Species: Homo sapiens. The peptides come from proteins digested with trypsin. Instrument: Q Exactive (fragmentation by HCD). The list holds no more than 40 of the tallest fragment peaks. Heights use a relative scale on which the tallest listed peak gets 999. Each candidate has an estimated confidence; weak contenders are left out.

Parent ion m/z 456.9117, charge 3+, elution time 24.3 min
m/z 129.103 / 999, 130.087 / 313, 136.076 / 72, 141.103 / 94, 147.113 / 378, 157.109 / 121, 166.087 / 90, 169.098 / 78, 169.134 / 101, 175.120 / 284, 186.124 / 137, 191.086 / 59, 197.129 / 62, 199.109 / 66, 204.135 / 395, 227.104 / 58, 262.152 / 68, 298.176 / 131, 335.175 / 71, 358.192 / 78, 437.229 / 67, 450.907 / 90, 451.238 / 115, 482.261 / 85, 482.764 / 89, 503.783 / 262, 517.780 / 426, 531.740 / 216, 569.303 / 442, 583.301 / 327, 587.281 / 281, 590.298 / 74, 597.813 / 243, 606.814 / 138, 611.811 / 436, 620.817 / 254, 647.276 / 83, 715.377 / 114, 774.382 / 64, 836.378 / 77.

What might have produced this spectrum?
RPAGGRPSPSAMGK (near certain, 99%)

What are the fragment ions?
y1-H2O = 129.103; b13++ = 611.811; b11++ = 517.780; y2 = 204.135; y1 = 147.113; b12++ = 583.301; y1-NH3 = 130.087; y13-H2O++ = 597.813; y13++ = 606.814; y2-H2O = 186.124; b6++ = 298.176; precursor-NH3+++ = 451.238; internal-PA-CO = 141.103; precursor-H2O+++ = 450.907; b10++ isotope = 482.764; b10++ = 482.261; internal-PA = 169.098; y6 = 590.298; y3 = 335.175; y8 = 774.382